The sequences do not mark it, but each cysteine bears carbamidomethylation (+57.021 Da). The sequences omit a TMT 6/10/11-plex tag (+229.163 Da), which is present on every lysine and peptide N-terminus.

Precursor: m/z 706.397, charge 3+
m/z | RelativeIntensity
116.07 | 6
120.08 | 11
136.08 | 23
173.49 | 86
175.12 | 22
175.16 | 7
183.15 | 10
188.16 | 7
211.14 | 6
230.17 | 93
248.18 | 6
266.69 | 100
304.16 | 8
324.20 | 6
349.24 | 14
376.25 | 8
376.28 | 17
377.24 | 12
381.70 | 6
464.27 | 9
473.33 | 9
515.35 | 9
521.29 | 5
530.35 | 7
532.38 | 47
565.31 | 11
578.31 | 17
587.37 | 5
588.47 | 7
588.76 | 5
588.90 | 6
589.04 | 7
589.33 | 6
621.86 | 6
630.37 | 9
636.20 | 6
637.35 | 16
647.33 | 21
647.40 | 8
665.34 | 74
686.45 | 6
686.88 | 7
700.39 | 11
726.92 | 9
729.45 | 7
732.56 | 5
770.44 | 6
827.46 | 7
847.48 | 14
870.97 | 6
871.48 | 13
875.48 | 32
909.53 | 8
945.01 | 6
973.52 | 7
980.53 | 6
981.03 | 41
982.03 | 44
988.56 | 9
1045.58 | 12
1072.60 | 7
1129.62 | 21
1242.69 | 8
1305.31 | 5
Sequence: FSGGSPILGYYVDKR - 0.50; else FSGGSPIIGYYVDKR - 0.50
The sequence fits with Ile and with Leu.
Observed mass: 2116.169 Da
Fragment annotation (first sequence): 120.08 imm. F; 136.08 imm. Y; 175.12 y1; 183.15 int PI-CO; 211.14 int PI; 230.17 cleaved tag; 266.69 y2²⁺; 324.20 y3²⁺; 349.24 a1; 377.24 b1; 464.27 b2; 515.35 y2-NH3; 521.29 b3; 532.38 y2; 565.31 y7²⁺; 578.31 b4; 621.86 y8²⁺; 630.37 y3-NH3; 637.35 a5; 647.33 b5-H2O; 647.40 y3; 665.34 b5; 700.39 prec-H2O³⁺; 726.92 y10²⁺; 729.45 y4-NH3; 770.44 y11²⁺; 827.46 y13²⁺; 847.48 a7; 870.97 y14²⁺; 871.48 y14²⁺ iso1; 875.48 b7; 909.53 y5; 988.56 b8; 1045.58 b9; 1072.60 y6; 1129.62 y7; 1242.69 y8

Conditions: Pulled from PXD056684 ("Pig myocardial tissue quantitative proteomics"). Material from Sus scrofa domesticus was analysed. Sample details: strain: Large White; material: myocardial tissue. Digestion protease: trypsin. These are HCD spectra acquired on Orbitrap Fusion.